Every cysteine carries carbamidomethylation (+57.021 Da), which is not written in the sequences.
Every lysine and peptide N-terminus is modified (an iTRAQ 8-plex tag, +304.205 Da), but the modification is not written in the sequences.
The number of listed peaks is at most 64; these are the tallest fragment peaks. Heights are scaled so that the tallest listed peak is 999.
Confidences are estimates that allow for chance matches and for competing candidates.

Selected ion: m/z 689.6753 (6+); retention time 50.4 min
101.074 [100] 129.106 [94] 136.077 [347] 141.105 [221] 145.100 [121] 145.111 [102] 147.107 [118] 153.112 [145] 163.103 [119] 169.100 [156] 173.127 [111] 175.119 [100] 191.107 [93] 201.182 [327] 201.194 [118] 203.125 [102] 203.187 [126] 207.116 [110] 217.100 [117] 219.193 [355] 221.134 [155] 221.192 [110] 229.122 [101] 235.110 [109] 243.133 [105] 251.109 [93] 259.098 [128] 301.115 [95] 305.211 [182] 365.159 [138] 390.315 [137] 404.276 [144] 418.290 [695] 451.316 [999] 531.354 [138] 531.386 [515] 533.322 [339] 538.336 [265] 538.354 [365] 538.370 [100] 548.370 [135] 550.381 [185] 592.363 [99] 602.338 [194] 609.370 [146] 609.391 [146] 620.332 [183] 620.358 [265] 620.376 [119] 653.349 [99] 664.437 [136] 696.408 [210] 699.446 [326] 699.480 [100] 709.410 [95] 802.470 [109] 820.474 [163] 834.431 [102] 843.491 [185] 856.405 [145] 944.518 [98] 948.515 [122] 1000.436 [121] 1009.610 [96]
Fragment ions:
136.077,Imm-Y
301.115,internal QGD
305.211,cleaved tag
418.290,b1
451.316,y1
533.322,b2
538.354,y2
592.363,a3
602.338,b3-18
609.391,y3
620.358,b3
696.408,y4
802.470,b5-18
820.474,b5
843.491,y5
944.518,y6
Sequences that fit:
- LDSLSFSYNNFEQDDERNLILQGDATFSASK (fairly confident)
Modifications: only the fixed ones; Chemical formula: C167[13C]14H278N46[15N]2O62; Error: -9.8 ppm; Explained intensity: 39%; Backbone bonds with an ion: 10 of 30; Neutral mass: 4132.008 Da; Stretches of unproven order: L4-S5, F6-A25

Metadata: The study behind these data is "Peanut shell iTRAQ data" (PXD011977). The sample was taken from Arachis hypogaea. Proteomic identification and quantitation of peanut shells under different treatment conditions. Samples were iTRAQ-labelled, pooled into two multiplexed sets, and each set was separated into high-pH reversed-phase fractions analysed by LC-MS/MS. Sample details: run type: fraction series; material: shell; extract: high-pH reversed-phase peptide fraction; itraq channels: mixed treatment conditions. Peptides were generated by digestion with trypsin. The peptides were measured on TripleTOF 5600.